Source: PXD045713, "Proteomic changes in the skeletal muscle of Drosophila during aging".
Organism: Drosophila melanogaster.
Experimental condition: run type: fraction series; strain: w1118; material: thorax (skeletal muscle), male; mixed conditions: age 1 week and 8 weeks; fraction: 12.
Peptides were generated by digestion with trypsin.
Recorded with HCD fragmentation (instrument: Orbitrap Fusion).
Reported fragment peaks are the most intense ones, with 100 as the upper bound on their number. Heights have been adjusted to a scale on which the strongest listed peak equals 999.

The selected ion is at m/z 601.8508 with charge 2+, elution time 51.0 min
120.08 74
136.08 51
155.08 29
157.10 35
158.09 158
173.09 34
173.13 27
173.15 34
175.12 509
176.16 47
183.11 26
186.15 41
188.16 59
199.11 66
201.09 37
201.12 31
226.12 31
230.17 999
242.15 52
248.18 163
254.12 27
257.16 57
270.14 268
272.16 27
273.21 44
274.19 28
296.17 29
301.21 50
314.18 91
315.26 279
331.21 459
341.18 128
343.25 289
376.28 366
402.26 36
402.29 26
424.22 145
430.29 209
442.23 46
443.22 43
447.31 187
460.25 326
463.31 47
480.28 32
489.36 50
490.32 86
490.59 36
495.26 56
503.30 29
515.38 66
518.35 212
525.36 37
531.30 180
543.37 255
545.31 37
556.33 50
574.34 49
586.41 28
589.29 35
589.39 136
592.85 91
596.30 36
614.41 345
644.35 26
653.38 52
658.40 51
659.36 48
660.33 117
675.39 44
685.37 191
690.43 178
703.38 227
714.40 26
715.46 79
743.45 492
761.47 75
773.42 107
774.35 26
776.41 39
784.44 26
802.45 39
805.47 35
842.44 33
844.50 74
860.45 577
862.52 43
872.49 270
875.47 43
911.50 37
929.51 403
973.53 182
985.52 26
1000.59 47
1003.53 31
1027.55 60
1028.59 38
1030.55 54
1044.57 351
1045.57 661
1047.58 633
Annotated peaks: 157.10 = internal GV, 158.09 = y1-NH3, 173.09 = internal AE-CO, 173.13 = internal SL-CO, 175.12 = y1, 183.11 = internal SL-H2O, 201.09 = internal AE, 201.12 = internal SL, 230.17 = whole tag, 257.16 = y2-NH3, 272.16 = internal SLA, 274.19 = y2, 314.18 = y3-NH3, 315.26 = a1, 331.21 = y3, 343.25 = b1, 402.29 = a2, 430.29 = b2, 443.22 = y4-NH3, 460.25 = y4, 515.38 = a3, 525.36 = b3-H2O, 543.37 = b3, 586.41 = a4, 589.29 = y5, 592.85 = p-H2O++, 614.41 = b4, 660.33 = y6, 715.46 = a5, 743.45 = b5, 773.42 = y7, 842.44 = y8-H2O, 844.50 = a6, 860.45 = y8, 872.49 = b6, 911.50 = b7-H2O, 929.51 = b7, 1000.59 = a8, 1028.59 = b8
Ranking:
#1 [TMT6plex]-ISLAEEGVR (confident, 99%)
PTMs: a TMT 6/10/11-plex tag on the N-terminus
Bonds covered: 8 of 8
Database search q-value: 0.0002
Species: Drosophila melanogaster
Measured neutral mass: 1201.687 Da
Residues the ladder does not order: none